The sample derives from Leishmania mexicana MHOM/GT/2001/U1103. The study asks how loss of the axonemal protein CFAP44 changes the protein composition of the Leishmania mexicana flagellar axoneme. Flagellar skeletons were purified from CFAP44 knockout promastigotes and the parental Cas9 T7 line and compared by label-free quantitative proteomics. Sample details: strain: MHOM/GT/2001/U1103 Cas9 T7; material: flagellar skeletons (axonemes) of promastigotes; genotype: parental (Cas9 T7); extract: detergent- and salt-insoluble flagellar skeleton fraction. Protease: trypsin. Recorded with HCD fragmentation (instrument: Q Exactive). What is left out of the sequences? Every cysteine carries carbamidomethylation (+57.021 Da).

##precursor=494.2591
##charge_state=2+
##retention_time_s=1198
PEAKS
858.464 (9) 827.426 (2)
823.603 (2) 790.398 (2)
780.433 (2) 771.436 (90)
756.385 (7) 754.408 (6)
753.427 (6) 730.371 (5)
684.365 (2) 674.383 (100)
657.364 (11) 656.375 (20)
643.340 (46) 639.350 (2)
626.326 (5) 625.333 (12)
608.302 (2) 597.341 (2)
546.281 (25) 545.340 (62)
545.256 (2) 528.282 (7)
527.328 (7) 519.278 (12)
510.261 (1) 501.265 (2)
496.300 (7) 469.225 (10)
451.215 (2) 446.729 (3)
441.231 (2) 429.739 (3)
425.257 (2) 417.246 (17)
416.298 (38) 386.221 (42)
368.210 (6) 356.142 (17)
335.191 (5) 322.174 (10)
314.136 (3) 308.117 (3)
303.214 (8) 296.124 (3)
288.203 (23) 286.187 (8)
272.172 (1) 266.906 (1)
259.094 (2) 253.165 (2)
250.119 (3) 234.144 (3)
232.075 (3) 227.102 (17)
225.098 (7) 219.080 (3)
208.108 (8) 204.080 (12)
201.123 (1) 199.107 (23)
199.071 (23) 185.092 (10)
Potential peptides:
- [Acetyl]-SSPEELRK (prob. 0.99)
Modifications: acetylation on the N-terminus | Intensity explained: 65% | Cleavages seen: 6 of 7 | Source protein: Lysine--tRNA ligase (LMXM_15_0230, E9AQ24) | Protein positions: 2-9 | Organism: Leishmania mexicana | Neutral mass: 986.504 Da
Fragment ions:
- 303.214: y2
- 416.298: y3
- 545.340: y4
- 674.383: y5
- 771.436: y6
- 386.221: y6++
- 858.464: y7
- 429.739: y7++
- 314.136: b3
- 286.187: y2-NH3
- 527.328: y4-H2O
- 656.375: y5-H2O
- 753.427: y6-H2O
- 754.408: y6-NH3
- 199.071: b2-H2O
- 296.124: b3-H2O
- 185.092: internal SP
- 199.107: internal PE-CO
- 227.102: internal PE
- 259.094: internal EE
- 356.142: internal PEE
- 625.333: internal PEELR